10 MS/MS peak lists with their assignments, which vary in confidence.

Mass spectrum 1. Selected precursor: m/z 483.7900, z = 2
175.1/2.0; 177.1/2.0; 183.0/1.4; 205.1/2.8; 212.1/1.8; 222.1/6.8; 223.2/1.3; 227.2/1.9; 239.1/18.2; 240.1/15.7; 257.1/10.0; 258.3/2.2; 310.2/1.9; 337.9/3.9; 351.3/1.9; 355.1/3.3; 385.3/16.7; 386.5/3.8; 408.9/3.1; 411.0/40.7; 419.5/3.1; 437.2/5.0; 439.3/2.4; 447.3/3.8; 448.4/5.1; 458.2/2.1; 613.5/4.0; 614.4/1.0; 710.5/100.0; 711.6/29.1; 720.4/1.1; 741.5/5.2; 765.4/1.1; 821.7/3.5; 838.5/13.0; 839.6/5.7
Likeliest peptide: KQPQ[Deamidated]VPIR
Chance of being right: 0.95
Other candidates: nothing close
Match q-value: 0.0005
Observed mass: 965.565 Da
Stretches of unproven order: Q4-V5, P6-I7
Ion assignments: y1 (175.1) | b2-H2O (239.1) | b2 (257.1) | y3 (385.3) | y3 iso1 (386.5) | y5 (613.5) | y5 iso1 (614.4) | y6 (710.5) | y6 iso1 (711.6) | y7 (838.5) | y7 iso1 (839.6)

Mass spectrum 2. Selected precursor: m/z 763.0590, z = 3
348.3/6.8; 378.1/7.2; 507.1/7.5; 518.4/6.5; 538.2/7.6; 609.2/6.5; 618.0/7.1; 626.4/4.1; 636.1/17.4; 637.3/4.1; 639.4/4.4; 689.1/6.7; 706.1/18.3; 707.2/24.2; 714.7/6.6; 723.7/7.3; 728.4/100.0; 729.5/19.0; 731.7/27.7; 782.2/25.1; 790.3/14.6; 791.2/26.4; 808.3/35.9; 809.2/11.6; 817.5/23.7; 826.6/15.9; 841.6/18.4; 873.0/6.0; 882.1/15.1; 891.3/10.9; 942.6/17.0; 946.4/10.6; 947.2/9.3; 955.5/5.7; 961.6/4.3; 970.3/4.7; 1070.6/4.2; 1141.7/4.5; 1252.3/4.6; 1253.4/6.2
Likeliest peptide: [Acetyl]-MGFEEATPIQAQTIPLGLSNK
Chance of being right: 0.90
Other candidates: nothing close
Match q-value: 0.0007
Observed mass: 2286.155 Da
Stretches of unproven order: M1-F3, P8-Q10, P15-L16, G17-L18, S19-K21
Ion assignments: y3 (348.3) | b3 (378.1) | b4 (507.1) | y5 (518.4) | b11 2+ (609.2) | y12-H2O 2+ (626.4) | b6-H2O (689.1) | b6 (707.2) | y7 (728.4) | y7 iso1 (729.5) | y14-H2O 2+ or y14-NH3 2+ (731.7) | b7-H2O (790.3) | y15 2+ (791.2) | b7 (808.3) | b7 iso1 (809.2) | y16-H2O 2+ (817.5) | y16 2+ (826.6) | y8 (841.6) | y17-H2O 2+ (882.1) | y17 2+ (891.3) | y9 (942.6) | y18-H2O 2+ (946.4) | y18 2+ (955.5) | b18-H2O 2+ (961.6) | y10 (1070.6) | y11 (1141.7)

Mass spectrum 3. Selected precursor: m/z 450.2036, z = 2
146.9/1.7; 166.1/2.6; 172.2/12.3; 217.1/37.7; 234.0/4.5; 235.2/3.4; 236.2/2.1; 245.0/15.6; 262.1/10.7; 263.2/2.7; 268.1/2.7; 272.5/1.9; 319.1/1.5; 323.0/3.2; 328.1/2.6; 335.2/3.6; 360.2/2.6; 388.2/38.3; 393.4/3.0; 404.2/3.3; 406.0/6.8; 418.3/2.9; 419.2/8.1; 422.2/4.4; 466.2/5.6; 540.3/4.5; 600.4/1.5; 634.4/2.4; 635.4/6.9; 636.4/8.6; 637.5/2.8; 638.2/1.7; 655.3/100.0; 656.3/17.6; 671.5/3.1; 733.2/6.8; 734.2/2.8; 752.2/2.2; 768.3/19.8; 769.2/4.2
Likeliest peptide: MIDFMDK
Chance of being right: 0.99
Other candidates: nothing close
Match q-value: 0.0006
Observed mass: 898.393 Da
Specificity: one end was not made by the enzyme
Stretches of unproven order: F4-M5, D6-K7
Ion assignments: a2 (217.1) | b2 (245.0) | y2 (262.1) | y5 2+ (328.1) | b3 (360.2) | y4 (540.3) | y5 (655.3) | y5 iso1 (656.3) | y6 (768.3) | y6 iso1 (769.2)

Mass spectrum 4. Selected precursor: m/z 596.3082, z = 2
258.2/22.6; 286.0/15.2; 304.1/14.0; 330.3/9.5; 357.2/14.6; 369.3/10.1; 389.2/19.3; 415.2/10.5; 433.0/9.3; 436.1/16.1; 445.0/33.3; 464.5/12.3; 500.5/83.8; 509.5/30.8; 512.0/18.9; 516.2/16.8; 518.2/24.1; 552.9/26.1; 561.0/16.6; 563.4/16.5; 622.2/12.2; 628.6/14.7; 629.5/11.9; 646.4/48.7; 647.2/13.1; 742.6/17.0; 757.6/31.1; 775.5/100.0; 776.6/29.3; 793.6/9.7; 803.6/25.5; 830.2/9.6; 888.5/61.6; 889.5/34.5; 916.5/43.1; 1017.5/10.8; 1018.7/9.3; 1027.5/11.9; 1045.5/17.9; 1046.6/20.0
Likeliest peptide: SSELQ[Deamidated]KEIEK
Chance of being right: 0.99
Other candidates: nothing close
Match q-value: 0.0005
Observed mass: 1190.602 Da
Stretches of unproven order: K6-I8
Ion assignments: y2-H2O (258.2) | b3-H2O (286.0) | b3 (304.1) | y3 or a4 (389.2) | y7 2+ (445.0) | y8 2+ (509.5) | y9 2+ (552.9) | y5 (646.4) | y6 (775.5) | y6 iso1 (776.6) | y7 (888.5) | y7 iso1 (889.5) | b8 (916.5) | y8 (1017.5) | b9-H2O (1027.5) | b9 (1045.5)

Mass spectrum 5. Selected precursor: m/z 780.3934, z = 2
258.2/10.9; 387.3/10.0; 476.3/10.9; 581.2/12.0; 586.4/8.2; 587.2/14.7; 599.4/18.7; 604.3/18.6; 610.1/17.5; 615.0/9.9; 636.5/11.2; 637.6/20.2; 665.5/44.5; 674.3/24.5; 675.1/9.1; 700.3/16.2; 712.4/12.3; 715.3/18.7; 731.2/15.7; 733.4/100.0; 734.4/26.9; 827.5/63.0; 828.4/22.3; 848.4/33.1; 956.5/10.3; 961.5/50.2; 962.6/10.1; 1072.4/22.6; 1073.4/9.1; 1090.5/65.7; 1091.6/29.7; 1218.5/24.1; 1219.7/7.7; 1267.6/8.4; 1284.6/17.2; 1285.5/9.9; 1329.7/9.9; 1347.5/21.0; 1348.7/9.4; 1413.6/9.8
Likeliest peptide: VIEKELDEQAQ[Deamidated]EK
Chance of being right: 0.95
Other candidates: nothing close
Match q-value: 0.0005
Observed mass: 1558.772 Da
Stretches of unproven order: A10-Q11
Ion assignments: y2-H2O (258.2) | y3-H2O (387.3) | y4 (476.3) | b5-H2O (581.2) | y5-H2O (586.4) | b5 (599.4) | y5 (604.3) | y10 2+ (610.1) | y11-H2O 2+ (665.5) | y11 2+ (674.3) | b6 (712.4) | y6-H2O (715.3) | y12 2+ (731.2) | y6 (733.4) | y6 iso1 (734.4) | b7 (827.5) | b7 iso1 (828.4) | y7 (848.4) | b8 (956.5) | y8 (961.5) | y8 iso1 (962.6) | y9-H2O (1072.4) | y9 (1090.5) | y9 iso1 (1091.6) | y10 (1218.5) | b11-NH3 (1267.6) | b11 (1284.6) | b11 iso1 (1285.5) | y11 (1347.5) | y11 iso1 (1348.7) | b12 (1413.6)

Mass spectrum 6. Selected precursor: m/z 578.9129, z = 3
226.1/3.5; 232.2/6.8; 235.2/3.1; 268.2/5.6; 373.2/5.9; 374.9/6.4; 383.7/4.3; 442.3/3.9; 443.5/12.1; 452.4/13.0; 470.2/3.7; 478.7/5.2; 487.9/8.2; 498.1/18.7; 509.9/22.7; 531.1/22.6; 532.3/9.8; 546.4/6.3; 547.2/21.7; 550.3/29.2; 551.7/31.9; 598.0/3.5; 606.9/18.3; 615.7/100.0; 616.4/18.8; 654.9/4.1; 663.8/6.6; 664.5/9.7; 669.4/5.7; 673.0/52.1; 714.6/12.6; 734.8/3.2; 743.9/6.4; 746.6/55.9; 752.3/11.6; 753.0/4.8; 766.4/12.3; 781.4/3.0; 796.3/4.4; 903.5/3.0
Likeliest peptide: GSVM[Oxidation]NPN[Deamidated]DHPHGGGEGR
Chance of being right: 0.80
Other candidates: GSVM[Oxidation]N[Deamidated]PNDHPHGGGEGR (0.15)
Same sequence; the site is what is uncertain.
Observed mass: 1733.717 Da
Ion assignments, taking the likeliest candidate: b3-H2O (226.1) | y2 (232.2) | b4-H2O (373.2) | y8-H2O 2+ (374.9) | y8 2+ (383.7) | y9-H2O 2+ or y13-NH3 3+ (443.5) | y9 2+ (452.4) | y14 3+ (498.1) | y10 2+ (509.9) | y15 3+ (531.1) | y12-H2O 2+ (606.9) | y12 2+ (615.7) | y7 (669.4) | y13 2+ (673.0) | y14 2+ (746.6) | b15 2+ (752.3) | y8 (766.4) | y9 (903.5)

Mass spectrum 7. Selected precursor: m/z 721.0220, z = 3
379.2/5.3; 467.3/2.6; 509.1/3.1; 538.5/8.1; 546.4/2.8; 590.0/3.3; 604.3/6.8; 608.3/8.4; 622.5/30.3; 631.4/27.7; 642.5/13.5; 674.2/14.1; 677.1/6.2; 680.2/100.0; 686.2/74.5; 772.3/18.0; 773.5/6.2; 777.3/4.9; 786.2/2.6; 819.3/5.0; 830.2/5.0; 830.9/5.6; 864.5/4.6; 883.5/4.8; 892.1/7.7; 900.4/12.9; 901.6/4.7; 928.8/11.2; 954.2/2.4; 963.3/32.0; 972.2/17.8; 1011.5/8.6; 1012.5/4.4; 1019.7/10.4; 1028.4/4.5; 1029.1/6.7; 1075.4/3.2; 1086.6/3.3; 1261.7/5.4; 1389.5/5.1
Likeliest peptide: SYQPQSQQQSVQPQLQSIS
Chance of being right: 0.90
Other candidates: nothing close
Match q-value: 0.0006
Observed mass: 2160.044 Da
Specificity: one end was not made by the enzyme
Stretches of unproven order: S1-Q3, P4-Q5, S6-Q7, S10-V11, P13-L15, I18-S19
Ion assignments: b3 (379.2) | b9 2+ (538.5) | b5 (604.3) | b11-H2O 2+ (622.5) | b11 2+ (631.4) | b6-NH3 (674.2) | b12-H2O 2+ (686.2) | y7 (772.3) | y7 iso1 (773.5) | b7 (819.3) | b15 2+ (864.5) | y8 (900.4) | y8 iso1 (901.6) | b16 2+ (928.8) | b17-H2O 2+ (963.3) | b17 2+ (972.2) | b18-H2O 2+ (1019.7) | b9 (1075.4) | y10 (1086.6) | b11 (1261.7) | b12 (1389.5)

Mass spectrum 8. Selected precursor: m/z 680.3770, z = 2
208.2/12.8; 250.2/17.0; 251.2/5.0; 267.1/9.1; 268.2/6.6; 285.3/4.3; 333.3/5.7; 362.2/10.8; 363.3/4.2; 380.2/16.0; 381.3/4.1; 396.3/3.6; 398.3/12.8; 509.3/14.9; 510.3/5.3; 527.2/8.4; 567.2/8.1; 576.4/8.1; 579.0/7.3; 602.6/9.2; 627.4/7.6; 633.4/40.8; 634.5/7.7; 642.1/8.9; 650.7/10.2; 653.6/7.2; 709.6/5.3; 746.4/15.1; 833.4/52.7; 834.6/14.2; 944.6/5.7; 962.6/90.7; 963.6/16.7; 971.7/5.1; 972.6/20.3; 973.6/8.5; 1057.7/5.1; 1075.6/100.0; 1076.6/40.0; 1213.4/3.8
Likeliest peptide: [Acetyl]-NKLESLGGSVSVK
Chance of being right: 0.85
Other candidates: nothing close
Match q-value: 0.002
Observed mass: 1358.739 Da
Stretches of unproven order: G8-V10, S11-K13
Ion assignments: b2-H2O (267.1) | b2 (285.3) | y3 (333.3) | b3-H2O (380.2) | b3 (398.3) | b4-H2O (509.3) | b4 (527.2) | y6 (576.4) | y12 2+ (602.6) | y7 (633.4) | y7 iso1 (634.5) | y8 (746.4) | y9 (833.4) | y9 iso1 (834.6) | y10-H2O (944.6) | y10 (962.6) | y10 iso1 (963.6) | y11-H2O (1057.7) | y11 (1075.6) | y11 iso1 (1076.6)

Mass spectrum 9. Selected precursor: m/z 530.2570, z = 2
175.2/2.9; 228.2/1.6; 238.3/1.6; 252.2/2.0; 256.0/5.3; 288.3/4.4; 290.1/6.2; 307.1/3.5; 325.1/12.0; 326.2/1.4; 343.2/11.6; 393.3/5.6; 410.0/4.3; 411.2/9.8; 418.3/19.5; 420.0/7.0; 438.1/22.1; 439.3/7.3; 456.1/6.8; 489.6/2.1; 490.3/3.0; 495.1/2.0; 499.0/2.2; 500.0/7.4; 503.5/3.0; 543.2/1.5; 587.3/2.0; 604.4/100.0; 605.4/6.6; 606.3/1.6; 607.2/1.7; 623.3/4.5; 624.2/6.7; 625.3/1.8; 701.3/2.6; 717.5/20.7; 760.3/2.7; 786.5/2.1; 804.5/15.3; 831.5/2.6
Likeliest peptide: [Delta:H(2)C(2)]-DNSISVQDR
Chance of being right: 0.85
Other candidates: nothing close
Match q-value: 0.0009
Observed mass: 1058.499 Da
Stretches of unproven order: D1-N2
Ion assignments: y1 (175.2) | a2 (228.2) | b2 (256.0) | y2 (290.1) | b3-H2O (325.1) | b3 (343.2) | y3 (418.3) | b4-H2O (438.1) | b4 (456.1) | b5 (543.2) | y5-NH3 (587.3) | y5 (604.4) | y5 iso1 (605.4) | b6-H2O (624.2) | y6 (717.5) | y7-H2O (786.5) | y7 (804.5)

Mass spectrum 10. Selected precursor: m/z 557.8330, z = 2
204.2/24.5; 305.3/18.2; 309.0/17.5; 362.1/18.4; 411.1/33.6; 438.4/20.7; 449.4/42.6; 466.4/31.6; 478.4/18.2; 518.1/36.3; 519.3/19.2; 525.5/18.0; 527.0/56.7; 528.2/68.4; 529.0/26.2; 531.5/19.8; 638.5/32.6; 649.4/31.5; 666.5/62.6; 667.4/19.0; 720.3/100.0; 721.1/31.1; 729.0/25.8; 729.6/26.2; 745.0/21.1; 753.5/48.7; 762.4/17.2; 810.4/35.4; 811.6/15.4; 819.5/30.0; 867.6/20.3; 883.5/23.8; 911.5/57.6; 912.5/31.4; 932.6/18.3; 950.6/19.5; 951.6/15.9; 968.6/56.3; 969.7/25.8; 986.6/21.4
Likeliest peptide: [Delta:H(2)C(2)]-RLGISLSGTGK
Chance of being right: 0.90
Other candidates: nothing close
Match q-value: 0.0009
Observed mass: 1113.651 Da
Stretches of unproven order: S5-L6
Ion assignments: y2 (204.2) | y3 (305.3) | y4 (362.1) | a4 (438.4) | y5 (449.4) | b4 (466.4) | y7 (649.4) | b6 (666.5) | b6 iso1 (667.4) | b7 (753.5) | y8 (762.4) | b8 (810.4) | b8 iso1 (811.6) | y9 (819.5) | b9 (911.5) | b9 iso1 (912.5) | y10 (932.6) | b10-H2O (950.6) | b10 (968.6) | b10 iso1 (969.7)

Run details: The sample under study is from Bacillus subtilis subsp. subtilis str. 168. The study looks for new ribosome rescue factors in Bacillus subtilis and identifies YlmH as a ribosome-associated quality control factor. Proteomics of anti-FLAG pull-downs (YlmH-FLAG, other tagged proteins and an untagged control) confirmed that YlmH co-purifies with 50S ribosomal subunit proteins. Digestion protease: trypsin. MS instrument: Q Exactive Plus. Fragment tolerance: 0.5 m/z.